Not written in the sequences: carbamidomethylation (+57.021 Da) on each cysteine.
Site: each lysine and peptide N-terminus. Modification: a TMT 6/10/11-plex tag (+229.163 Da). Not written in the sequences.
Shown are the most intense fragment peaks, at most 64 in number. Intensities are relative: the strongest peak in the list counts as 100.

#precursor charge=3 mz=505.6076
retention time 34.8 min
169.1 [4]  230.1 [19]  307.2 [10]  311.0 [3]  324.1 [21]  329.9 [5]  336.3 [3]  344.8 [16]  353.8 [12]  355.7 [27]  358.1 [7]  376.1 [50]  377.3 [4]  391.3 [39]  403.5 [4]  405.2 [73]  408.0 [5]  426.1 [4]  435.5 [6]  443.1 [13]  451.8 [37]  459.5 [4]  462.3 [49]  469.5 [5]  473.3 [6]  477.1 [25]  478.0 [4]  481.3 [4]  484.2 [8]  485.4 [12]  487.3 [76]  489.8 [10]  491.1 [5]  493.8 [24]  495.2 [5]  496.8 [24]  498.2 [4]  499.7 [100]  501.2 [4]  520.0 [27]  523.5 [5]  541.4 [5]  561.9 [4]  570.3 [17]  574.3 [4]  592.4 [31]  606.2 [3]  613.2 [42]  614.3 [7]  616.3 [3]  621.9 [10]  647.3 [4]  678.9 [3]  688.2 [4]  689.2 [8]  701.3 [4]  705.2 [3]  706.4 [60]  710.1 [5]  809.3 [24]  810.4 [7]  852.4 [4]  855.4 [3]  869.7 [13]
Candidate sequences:
- HMDPVNDTK [confident]
PTMs: only the fixed ones
Chemical formula: C59[13C]8H109N15[15N]2O20S
Calculated mass: 1513.7965 Da
Precursor error: +3.0 ppm
Intensity explained: 62%
Bonds covered: 7 of 8
Measured neutral mass: 1513.801 Da
Stretches of unproven order: H1-M2
Assigned peaks:
169.1 [4](?)  230.1 [19](?)  307.2 [10](b3++)  311.0 [3](?)  324.1 [21](?)  329.9 [5](?)  336.3 [3](?)  344.8 [16](y4-H2O++)  353.8 [12](y4++)  355.7 [27](b4++)  358.1 [7](y1-H2O)  376.1 [50](y1)  377.3 [4](y1 iso1)  391.3 [39](?)  403.5 [4](?)  405.2 [73](b5++)  408.0 [5](?)  426.1 [4](?)  435.5 [6](?)  443.1 [13](?)  451.8 [37](y6++)  459.5 [4](?)  462.3 [49](b6++)  469.5 [5](?)  473.3 [6](?)  477.1 [25](y2)  478.0 [4](y2 iso1)  481.3 [4](?)  484.2 [8](?)  485.4 [12](?)  487.3 [76](?)  489.8 [10](?)  491.1 [5](?)  493.8 [24](?)  495.2 [5](?)  496.8 [24](?)  498.2 [4](b2)  499.7 [100](precursor-H2O+++)  501.2 [4](?)  520.0 [27](b7++)  523.5 [5](?)  541.4 [5](?)  561.9 [4](?)  570.3 [17](b8++)  574.3 [4](y3-H2O)  592.4 [31](y3)  606.2 [3](?)  613.2 [42](b3)  614.3 [7](b3 iso1)  616.3 [3](?)  621.9 [10](?)  647.3 [4](?)  678.9 [3](?)  688.2 [4](?)  689.2 [8](?)  701.3 [4](?)  705.2 [3](?)  706.4 [60](y4)  710.1 [5](b4)  809.3 [24](b5)  810.4 [7](b5 iso1)  852.4 [4](?)  855.4 [3](?)  869.7 [13](?)

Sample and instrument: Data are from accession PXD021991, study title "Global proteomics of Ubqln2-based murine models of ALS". Species listed for the study: Homo sapiens and Mus musculus. Urea lysis, reduction/alkylation, methanol-chloroform precipitation, LysC/trypsin digestion, TMT10-plex labelling, basic-pH reversed-phase fractionation (12 fractions), nanoLC C18 with SPS-MS3 on an Orbitrap Fusion. Conditions of this sample: material: hippocampus; tmt channels: Ubqln2 knockout and wild type littermates mixed; method: TMT10-plex SPS-MS3, Orbitrap Fusion; fraction: 12. The peptides result from digestion with trypsin. Fragmentation was done with CID. Fragment masses are of low resolution, good to about 0.5 m/z.